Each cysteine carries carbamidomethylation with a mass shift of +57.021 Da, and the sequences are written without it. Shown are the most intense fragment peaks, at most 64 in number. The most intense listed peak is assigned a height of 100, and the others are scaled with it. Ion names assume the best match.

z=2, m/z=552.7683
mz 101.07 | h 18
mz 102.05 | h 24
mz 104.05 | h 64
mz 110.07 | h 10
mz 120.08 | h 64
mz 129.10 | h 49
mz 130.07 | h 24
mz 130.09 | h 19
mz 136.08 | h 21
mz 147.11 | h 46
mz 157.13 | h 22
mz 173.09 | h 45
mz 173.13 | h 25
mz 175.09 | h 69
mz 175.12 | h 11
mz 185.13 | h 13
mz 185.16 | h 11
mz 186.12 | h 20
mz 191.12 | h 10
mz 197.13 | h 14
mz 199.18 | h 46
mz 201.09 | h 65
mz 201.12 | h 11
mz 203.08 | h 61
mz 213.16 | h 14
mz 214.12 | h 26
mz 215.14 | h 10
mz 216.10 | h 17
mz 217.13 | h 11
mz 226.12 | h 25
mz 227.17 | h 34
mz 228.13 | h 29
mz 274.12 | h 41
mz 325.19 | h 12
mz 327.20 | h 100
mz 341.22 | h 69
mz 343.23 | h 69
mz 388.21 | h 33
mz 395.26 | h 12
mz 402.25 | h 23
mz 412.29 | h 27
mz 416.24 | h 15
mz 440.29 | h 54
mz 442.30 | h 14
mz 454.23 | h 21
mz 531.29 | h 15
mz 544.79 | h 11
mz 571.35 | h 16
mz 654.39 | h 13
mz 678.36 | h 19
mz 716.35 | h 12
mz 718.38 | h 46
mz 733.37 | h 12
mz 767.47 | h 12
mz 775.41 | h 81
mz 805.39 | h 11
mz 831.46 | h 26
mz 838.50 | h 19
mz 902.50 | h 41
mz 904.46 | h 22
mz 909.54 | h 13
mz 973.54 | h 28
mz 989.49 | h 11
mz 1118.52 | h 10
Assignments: imm. E 102.05; imm. F 120.08; a2 173.09; y1 175.12; b2 201.09; int(GIG) 228.13; y7++ 388.21; y4 402.25; y5 531.29; y6 678.36; y7 775.41
Assignment: AEEPFEGIGR - 0.99
Precursor error: -2.4 ppm
Backbone bonds with an ion: 6 of 9
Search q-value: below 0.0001
Probable co-eluting peptide: MAALM[Oxidation]EVPVK (2+, m/z 552.79): y1 147.11; b2 203.08; b3 274.12; y3 343.23; y4 442.30; y5 571.35; y6 718.38; y7 831.46; y8 902.50; y9 973.54

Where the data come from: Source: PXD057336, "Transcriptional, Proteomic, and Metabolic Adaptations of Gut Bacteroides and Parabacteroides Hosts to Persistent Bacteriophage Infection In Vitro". Cleaved with trypsin. Instrument used: Orbitrap Exploris 480. Fragmentation used: HCD.